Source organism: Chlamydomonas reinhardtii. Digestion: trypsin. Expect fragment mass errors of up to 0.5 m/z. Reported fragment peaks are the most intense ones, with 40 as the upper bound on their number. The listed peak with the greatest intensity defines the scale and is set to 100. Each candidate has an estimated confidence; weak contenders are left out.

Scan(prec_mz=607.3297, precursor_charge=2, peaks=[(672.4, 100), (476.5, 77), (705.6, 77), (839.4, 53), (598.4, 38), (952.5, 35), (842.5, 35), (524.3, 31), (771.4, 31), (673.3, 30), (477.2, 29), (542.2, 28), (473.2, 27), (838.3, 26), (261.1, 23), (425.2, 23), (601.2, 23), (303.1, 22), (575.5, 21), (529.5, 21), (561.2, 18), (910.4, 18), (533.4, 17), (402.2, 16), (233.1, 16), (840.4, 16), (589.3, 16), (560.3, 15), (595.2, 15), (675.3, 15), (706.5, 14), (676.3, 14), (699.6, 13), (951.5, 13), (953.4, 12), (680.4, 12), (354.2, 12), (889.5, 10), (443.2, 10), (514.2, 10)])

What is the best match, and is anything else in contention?
EELAVAQAQVR, 99%

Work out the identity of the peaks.
354.2,b3-H2O+
402.2,y3+
425.2,b4-H2O+
443.2,b4+
473.2,y4+
524.3,b5-H2O+
542.2,b5+
595.2,b6-H2O+
598.4,prec-H2O++
601.2,y5+
672.4,y6+
673.3,y6+ M+1
771.4,y7+
842.5,y8+